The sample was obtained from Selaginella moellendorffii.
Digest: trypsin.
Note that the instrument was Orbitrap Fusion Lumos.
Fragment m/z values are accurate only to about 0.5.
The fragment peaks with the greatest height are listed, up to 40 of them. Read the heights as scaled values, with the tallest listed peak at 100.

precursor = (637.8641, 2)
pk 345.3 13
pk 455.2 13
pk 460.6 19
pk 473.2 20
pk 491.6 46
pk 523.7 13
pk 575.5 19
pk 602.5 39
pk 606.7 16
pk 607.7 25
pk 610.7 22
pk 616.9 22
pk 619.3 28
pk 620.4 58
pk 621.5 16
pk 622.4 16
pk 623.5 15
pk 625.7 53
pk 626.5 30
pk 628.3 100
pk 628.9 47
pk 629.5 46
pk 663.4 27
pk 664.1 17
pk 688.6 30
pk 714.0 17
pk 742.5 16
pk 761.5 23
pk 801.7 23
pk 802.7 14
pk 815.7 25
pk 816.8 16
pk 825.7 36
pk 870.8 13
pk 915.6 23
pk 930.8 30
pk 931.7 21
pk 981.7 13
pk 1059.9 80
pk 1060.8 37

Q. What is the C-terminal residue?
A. Lysine, K.

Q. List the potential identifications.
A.
1. SKEELLDVTLK (confidence 0.99)

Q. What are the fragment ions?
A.
  460.6 y4
  575.5 y5
  628.9 prec-H2O(2+)
  688.6 y6
  801.7 y7
  802.7 y7 isotope
  815.7 b7
  816.8 b7 isotope
  930.8 y8
  931.7 y8 isotope
  1059.9 y9
  1060.8 y9 isotope

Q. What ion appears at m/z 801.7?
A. For m/z 801.7, the assignment is y7: the last 7 residues (LLDVTLK), charge 1+.

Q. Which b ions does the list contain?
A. b7.